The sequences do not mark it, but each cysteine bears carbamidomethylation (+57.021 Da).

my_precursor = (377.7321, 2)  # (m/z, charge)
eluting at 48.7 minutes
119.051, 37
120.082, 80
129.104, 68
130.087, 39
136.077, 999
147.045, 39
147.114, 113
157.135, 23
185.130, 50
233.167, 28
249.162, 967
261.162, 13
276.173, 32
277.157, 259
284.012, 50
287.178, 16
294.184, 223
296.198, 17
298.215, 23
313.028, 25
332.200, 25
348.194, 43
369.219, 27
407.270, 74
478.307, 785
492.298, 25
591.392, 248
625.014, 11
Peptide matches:
1. YLALFK (weak)
2. YLAIFK (weak)
Neutral mass: 753.450 Da
Fragment annotation under the best match: 120.082 (imm. F); 129.104 (y1-H2O+); 130.087 (y1-NH3+); 136.077 (imm. Y); 147.114 (y1+); 157.135 (internal-LA-CO); 185.130 (internal-LA); 233.167 (internal-LF-CO); 249.162 (a2+); 261.162 (internal-LF); 276.173 (y2-H2O+); 277.157 (b2+); 294.184 (y2+); 296.198 (y5++); 298.215 (internal-LAL); 332.200 (internal-ALF); 348.194 (b3+); 369.219 (prec-NH3++); 407.270 (y3+); 478.307 (y4+); 591.392 (y5+)

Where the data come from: Origin (species): Homo sapiens. The protease here was trypsin. The fragmentation method was HCD.